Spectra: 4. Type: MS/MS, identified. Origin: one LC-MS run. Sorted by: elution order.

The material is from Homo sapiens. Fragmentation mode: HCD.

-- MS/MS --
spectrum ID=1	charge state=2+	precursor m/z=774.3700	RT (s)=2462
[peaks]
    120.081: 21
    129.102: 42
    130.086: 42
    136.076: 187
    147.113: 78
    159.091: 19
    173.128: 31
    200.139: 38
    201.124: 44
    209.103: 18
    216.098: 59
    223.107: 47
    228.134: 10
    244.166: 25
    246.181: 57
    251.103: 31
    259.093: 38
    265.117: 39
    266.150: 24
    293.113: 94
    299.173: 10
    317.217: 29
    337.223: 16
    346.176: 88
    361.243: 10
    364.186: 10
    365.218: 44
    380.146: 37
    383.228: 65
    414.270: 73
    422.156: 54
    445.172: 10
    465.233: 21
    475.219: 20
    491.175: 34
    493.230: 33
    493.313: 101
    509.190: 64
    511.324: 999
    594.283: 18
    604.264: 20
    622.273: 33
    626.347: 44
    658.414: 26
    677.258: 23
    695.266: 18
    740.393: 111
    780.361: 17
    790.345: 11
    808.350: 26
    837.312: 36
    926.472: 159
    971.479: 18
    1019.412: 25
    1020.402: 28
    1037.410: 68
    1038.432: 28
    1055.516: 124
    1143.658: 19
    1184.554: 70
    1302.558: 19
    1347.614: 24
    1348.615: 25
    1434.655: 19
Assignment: ISYEEWNDPPAVK
Assignment confidence: 99%
Calculated mass: 1546.7304 Da | Error: -3.2 ppm
Fragment annotation:
y1 147.113
y2 246.181
y3 317.217
y4 414.270
y5 511.324
y6 626.347
y7 740.393
y8 926.472
y9 1055.516
y10 1184.554
y11 1347.614
y12 1434.655
b2 201.124
b3 364.186
b4 493.230
b5 622.273
b6 808.350
b8 1037.410
b11 1302.558
y1-18 129.102
y1-17 130.086
b3-18 346.176
b4-18 475.219
b5-18 604.264
b6-18 790.345
b8-18 1019.412
b8-17 1020.402
a2 173.128
a4 465.233
a6 780.361
internal SY-28 223.107
internal SY 251.103
internal EE 259.093
internal YE-28 265.117
internal PPA 266.150
internal YE 293.113
internal PPAV 365.218
internal SYE 380.146
internal YEE 422.156
internal EEW 445.172
internal SYEE 509.190
imm Y 136.076
imm W 159.091
y11 iso1 1348.615

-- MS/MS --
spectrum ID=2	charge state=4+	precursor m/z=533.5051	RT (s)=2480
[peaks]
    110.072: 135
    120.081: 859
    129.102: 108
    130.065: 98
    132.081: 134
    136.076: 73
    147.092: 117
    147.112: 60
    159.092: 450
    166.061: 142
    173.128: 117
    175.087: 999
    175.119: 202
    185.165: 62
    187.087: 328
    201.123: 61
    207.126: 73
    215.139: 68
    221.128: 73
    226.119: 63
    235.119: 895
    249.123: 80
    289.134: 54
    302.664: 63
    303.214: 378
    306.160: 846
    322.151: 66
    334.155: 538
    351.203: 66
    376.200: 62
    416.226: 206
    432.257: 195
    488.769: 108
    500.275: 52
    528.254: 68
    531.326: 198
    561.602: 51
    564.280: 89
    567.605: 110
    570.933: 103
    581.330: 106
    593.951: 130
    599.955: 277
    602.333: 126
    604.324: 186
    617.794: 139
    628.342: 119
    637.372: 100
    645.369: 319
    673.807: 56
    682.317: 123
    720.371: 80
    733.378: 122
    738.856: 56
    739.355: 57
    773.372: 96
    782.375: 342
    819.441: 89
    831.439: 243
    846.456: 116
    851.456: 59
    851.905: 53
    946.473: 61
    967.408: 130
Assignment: FWPHSIESSNDWNVEKR
Assignment confidence: 99%
Calculated mass: 2129.9919 Da | Error: -0.3 ppm
Fragment annotation:
y1 175.119
y2 303.214
y3 432.257
y4 531.326
y5 645.369
y6 831.439
y6^2 416.226
y7 946.473
y10^2 617.794
y11^2 682.317
y12^2 738.856
y13^2 782.375
y14^3 567.605
y15^3 599.955
b2 334.155
y5-17 628.342
y11-17^2 673.807
y13-18^2 773.372
a2 306.160
internal SI-28 173.128
internal SI 201.123
internal PH-28 207.126
internal PH 235.119
internal PHS 322.151
internal PHSIE 564.280
imm H 110.072
imm F 120.081
imm W 159.092
y12^2 iso1 739.355

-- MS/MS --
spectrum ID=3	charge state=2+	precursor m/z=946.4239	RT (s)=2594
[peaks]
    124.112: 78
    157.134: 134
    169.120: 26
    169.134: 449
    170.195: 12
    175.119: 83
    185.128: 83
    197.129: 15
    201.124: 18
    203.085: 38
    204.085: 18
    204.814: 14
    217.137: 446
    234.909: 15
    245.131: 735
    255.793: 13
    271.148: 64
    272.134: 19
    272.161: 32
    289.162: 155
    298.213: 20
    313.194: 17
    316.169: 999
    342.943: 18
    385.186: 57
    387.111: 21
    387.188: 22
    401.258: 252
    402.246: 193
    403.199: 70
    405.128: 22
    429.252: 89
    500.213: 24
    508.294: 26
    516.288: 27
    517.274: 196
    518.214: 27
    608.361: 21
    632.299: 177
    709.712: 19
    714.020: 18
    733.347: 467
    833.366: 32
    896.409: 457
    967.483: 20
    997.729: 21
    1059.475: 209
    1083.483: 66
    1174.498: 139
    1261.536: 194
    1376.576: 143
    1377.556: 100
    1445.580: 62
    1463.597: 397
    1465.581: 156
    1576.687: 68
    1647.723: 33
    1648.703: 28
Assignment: LMAISDSDYYTDDINR
Assignment confidence: 99%
Calculated mass: 1890.8306 Da | Error: +1.4 ppm
Fragment annotation:
y1 175.119
y2 289.162
y3 402.246
y4 517.274
y5 632.299
y6 733.347
y7 896.409
y8 1059.475
y9 1174.498
y10 1261.536
y11 1376.576
y12 1463.597
y13 1576.687
y14 1647.723
b2 245.131
b3 316.169
b4 429.252
b5 516.288
b8 833.366
y2-17 272.134
y12-18 1445.580
a2 217.137
a4 401.258
internal AI-28 157.134
internal AI 185.128
internal IS 201.124
internal MA 203.085
internal AIS 272.161
internal AISD 387.188
internal MAIS 403.199
internal SDSD 405.128

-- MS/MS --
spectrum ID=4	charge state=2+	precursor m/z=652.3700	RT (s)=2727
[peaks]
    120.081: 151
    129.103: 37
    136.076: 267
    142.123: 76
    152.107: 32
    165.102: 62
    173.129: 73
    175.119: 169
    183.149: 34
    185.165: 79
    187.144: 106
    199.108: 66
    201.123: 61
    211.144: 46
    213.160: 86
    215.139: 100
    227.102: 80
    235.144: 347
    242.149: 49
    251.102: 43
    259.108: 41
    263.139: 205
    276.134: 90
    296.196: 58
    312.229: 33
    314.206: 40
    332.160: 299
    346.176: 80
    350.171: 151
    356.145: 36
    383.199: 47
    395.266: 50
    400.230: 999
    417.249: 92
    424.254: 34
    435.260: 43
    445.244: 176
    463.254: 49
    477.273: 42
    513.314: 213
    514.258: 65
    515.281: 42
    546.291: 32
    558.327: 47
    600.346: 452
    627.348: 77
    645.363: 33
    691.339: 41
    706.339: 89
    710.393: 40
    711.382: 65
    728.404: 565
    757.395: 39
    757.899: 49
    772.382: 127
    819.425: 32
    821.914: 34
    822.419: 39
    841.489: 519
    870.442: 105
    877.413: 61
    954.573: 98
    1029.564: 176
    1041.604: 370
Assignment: VYSILQSIPQR
Assignment confidence: 99%
Calculated mass: 1302.7296 Da | Error: -3.2 ppm
Fragment annotation:
y1 175.119
y3 400.230
y4 513.314
y5 600.346
y6 728.404
y7 841.489
y8 954.573
y9 1041.604
b2 263.139
b3 350.171
b4 463.254
y3-17 383.199
y6-18 710.393
y6-17 711.382
b3-18 332.160
b4-18 445.244
b5-18 558.327
a2 235.144
a4 435.260
internal SI-28 173.129
internal IP-28 183.149
internal SI 201.123
internal IP 211.144
internal LQ 242.149
internal YS 251.102
internal SIL-18 296.196
internal SIL 314.206
internal YSIL 477.273
imm Y 136.076